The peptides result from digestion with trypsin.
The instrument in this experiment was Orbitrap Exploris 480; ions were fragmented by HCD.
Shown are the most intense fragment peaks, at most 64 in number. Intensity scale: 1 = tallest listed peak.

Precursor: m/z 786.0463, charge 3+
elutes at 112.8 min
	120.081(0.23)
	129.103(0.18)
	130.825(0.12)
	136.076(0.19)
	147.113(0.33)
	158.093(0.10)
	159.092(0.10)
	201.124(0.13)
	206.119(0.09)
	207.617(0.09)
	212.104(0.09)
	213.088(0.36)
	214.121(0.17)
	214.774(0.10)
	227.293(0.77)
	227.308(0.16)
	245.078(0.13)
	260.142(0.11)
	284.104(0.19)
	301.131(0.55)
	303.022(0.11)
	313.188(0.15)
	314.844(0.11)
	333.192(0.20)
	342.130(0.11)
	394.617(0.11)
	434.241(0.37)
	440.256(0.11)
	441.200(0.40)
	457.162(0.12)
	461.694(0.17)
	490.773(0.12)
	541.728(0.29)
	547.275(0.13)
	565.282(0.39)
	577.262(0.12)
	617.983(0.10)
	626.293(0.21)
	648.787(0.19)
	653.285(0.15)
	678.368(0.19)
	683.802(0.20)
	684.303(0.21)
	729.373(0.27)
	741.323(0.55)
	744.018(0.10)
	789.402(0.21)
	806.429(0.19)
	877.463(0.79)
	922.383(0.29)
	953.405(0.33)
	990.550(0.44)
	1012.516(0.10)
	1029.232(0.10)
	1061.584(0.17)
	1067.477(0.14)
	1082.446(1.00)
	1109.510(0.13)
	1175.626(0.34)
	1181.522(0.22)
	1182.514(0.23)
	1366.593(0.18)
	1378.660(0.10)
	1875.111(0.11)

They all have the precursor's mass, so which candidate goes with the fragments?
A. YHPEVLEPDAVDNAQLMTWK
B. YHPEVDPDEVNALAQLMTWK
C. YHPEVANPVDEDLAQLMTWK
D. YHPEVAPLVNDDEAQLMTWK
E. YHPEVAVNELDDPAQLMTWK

Answer: B
Ion types: b and y; matched: 9 for A, 19 for B, 12 for C, 9 for D and 9 for E.

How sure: very strong
Identified fragments:
b9	1082.45
y7	877.46
b6	741.32
b2	301.13
y8	990.55
internal-PEVD	441.20
y4	565.28
y3	434.24
internal-DP	213.09
y10	1175.63
y1	147.11
b8	953.41
b9^2	541.73
b10	1181.52
y6-NH3	789.40
b12^2 isotope	684.30
b5	626.29
y2	333.19
b12^2	683.80
y5	678.37
y6	806.43
imm(Y)	136.08
y1-H2O	129.10
b12	1366.59
y9	1061.58
internal-VN	214.12
internal-LAQ	313.19
internal-PEVDPD	653.29
y4-H2O	547.28
internal-DE	245.08
internal-DPDE	457.16
internal-PDE	342.13
imm(W)	159.09